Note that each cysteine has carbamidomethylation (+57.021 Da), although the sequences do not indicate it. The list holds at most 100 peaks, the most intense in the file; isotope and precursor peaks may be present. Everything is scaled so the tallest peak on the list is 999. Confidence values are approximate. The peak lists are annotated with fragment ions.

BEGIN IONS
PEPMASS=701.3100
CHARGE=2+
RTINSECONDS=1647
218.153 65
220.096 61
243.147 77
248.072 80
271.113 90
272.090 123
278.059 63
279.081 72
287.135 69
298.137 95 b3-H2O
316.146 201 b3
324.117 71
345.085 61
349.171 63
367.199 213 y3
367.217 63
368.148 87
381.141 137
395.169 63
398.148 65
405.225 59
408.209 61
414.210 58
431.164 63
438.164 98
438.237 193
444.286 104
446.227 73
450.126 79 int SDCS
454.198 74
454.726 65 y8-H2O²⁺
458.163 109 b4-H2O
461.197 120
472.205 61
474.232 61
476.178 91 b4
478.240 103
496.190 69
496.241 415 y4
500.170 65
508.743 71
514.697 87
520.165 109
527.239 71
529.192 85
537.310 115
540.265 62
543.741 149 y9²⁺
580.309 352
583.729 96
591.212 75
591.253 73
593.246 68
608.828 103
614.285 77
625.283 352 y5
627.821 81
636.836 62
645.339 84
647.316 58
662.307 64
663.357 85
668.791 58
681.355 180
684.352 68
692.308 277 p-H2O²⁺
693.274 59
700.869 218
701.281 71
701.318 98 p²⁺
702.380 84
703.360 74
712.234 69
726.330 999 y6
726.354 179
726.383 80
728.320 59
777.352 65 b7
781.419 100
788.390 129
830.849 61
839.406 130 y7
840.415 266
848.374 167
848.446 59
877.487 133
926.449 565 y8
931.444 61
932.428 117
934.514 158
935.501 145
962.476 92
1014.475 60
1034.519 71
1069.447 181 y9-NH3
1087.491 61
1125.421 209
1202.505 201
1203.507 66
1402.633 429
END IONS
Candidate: LSDCSITEEGYK
Assignment confidence: high
Modified residues: only the fixed ones
Elemental formula: C58H92N14O24S
Theoretical neutral mass: 1400.6130 Da
Backbone bonds with an ion: 7 of 11
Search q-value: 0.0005
Stretches of unproven order: L1-D3, G10-K12

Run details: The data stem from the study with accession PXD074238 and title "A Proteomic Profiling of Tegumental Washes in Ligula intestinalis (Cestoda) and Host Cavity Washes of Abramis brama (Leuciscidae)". Enzyme: trypsin. The experiment used timsTOF Pro as its mass spectrometer.